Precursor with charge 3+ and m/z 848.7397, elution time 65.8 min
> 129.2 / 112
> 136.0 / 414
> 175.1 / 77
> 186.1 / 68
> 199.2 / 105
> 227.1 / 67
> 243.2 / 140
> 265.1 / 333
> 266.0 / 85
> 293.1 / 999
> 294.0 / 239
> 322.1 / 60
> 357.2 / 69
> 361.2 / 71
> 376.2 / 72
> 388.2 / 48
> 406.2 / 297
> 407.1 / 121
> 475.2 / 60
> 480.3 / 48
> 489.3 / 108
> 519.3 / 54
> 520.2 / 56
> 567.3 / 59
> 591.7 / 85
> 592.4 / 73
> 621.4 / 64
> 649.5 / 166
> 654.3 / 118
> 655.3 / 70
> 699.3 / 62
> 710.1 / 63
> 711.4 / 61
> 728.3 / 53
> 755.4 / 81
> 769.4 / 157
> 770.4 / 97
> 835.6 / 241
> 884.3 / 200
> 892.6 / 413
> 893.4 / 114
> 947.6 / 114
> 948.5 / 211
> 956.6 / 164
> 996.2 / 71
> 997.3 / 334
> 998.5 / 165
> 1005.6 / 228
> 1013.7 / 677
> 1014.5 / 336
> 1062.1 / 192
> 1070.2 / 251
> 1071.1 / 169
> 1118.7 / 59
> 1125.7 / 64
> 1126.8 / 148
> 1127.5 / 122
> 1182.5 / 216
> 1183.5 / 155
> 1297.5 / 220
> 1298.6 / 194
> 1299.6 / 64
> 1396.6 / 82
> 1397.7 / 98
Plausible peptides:
1. YEIINQNGCLVDGKLDDSSSAFR, near certain, 99%
PTMs: none | Chemical formula: C108H170N30O39S | Calculated monoisotopic mass: 2543.1962 Da | Cleavages seen: 19 of 22 | Order not shown by the fragments: Y1-E2, G8-C9, S20-A21
Fragment matches:
* 293.1 = b2
* 1013.7 = y19^2
* 136.0 = Y immonium
* 892.6 = y17^2
* 997.3 = y9
* 265.1 = a2
* 406.2 = b3
* 1070.2 = y20^2
* 835.6 = y16^2
* 1297.5 = y12
* 1182.5 = y11
* 884.3 = y8
* 1298.6 = y12 iso1
* 649.5 = y12^2
* 998.5 = y9 iso1
* 956.6 = y18^2
* 769.4 = y7
* 1183.5 = y11 iso1
* 1126.8 = y21^2
* 654.3 = y6
* 947.6 = y18-H2O^2
* 770.4 = y7 iso1
* 591.7 = y11^2
* 1396.6 = y13
* 755.4 = y14^2
* 175.1 = y1
* 376.2 = y3-NH3
* 1125.7 = y10
* 699.3 = y13^2
* 322.1 = y2
* 567.3 = y5
* 519.3 = b4
* 480.3 = y4
* 388.2 = b3-H2O

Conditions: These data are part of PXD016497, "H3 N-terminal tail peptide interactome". The sample is from Xenopus laevis. Proteolysis: trypsin. Instrument: Orbitrap Fusion; fragmentation: HCD. The fragment scans are low resolution (about ±0.5 m/z).